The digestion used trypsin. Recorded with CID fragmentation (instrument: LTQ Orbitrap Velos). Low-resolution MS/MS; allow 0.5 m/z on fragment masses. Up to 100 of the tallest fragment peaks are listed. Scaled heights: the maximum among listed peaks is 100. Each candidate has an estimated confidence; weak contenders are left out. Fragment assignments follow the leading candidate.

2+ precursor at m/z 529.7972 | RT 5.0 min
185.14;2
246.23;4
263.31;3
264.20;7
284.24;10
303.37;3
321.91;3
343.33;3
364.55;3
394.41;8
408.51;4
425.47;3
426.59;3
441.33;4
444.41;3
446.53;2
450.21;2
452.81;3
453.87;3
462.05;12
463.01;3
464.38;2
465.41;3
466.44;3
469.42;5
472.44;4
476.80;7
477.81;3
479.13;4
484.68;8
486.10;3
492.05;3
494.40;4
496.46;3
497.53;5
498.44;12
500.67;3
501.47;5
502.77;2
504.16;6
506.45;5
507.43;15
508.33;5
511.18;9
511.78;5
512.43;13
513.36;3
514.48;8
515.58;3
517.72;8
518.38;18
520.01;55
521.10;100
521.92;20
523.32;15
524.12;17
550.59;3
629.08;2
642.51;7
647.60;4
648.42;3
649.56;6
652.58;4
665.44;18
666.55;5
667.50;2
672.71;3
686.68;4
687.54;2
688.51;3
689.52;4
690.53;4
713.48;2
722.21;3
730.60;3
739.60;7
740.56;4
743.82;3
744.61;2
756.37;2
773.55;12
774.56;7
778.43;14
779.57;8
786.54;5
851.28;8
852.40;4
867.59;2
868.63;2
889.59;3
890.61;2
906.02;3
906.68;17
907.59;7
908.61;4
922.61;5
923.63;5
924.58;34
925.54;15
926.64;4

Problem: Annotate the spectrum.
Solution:
303.37 → b3-NH3
394.41 → y3
518.38 → b5-H2O
521.10 → parent-H2O 2+
523.32 → y4
665.44 → b6
666.55 → b6 iso1
778.43 → b7
779.57 → b7 iso1
867.59 → y7
906.68 → b8
924.58 → y8
925.54 → y8 iso1

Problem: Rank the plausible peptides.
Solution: K[Label:13C(6)]GQSEEIQK[Label:13C(6)]
Conf.: confident
Other contenders: none in contention

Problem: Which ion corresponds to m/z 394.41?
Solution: Identity of m/z 394.41: y3 - the last 3 residues (IQK), charge 1+.

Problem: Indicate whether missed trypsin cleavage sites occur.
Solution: No site was missed.